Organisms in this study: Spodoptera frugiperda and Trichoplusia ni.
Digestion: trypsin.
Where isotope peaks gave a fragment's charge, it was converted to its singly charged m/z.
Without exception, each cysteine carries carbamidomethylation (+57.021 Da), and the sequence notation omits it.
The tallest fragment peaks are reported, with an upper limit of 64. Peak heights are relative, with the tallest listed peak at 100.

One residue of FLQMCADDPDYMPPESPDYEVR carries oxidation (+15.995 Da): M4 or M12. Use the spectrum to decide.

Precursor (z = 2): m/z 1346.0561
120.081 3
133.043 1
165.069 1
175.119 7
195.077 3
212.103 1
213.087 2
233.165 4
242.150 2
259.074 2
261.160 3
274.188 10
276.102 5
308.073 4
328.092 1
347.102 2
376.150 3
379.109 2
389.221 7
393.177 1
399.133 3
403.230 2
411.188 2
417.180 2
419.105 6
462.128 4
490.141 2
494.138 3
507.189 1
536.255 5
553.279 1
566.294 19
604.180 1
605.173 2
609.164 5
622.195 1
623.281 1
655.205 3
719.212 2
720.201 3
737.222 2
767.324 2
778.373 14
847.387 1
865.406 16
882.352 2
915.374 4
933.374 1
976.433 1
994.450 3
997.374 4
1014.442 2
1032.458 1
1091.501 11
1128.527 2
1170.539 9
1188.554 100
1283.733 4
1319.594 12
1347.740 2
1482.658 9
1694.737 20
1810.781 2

y11+ at 1319.594, y12+ at 1482.658 and y14+ at 1694.737: consistent with M4, not with M12. The modified residue is M4: FLQM[Oxidation]CADDPDYMPPESPDYEVR.

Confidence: 0.99
Peak assignments:
| m/z | ion |
|---|---|
| 120.081 | Imm-F |
| 133.043 | Imm-C(cam) |
| 175.119 | y1+ |
| 213.087 | int. DP |
| 233.165 | a2+ |
| 242.150 | int. LQ |
| 261.160 | b2+ |
| 274.188 | y2+ |
| 276.102 | int. QM[Oxidation] |
| 308.073 | int. M[Oxidation]C |
| 347.102 | int. CAD |
| 376.150 | int. PDY |
| 379.109 | int. M[Oxidation]CA |
| 389.221 | b3+ |
| 403.230 | y3+ |
| 411.188 | int. PPES |
| 462.128 | int. CADD |
| 494.138 | int. M[Oxidation]CAD |
| 507.189 | int. PDYM |
| 536.255 | b4+ |
| 566.294 | y4+ |
| 767.324 | b6+ |
| 778.373 | y6+ |
| 847.387 | y7-H2O+ |
| 865.406 | y7+ |
| 882.352 | b7+ |
| 933.374 | b8-CH4SO+ |
| 976.433 | y8-H2O+ |
| 994.450 | y8+ |
| 997.374 | b8+ |
| 1091.501 | y9+ |
| 1170.539 | y10-H2O+ |
| 1188.554 | y10+ |
| 1319.594 | y11+ |
| 1482.658 | y12+ |
| 1694.737 | y14+ |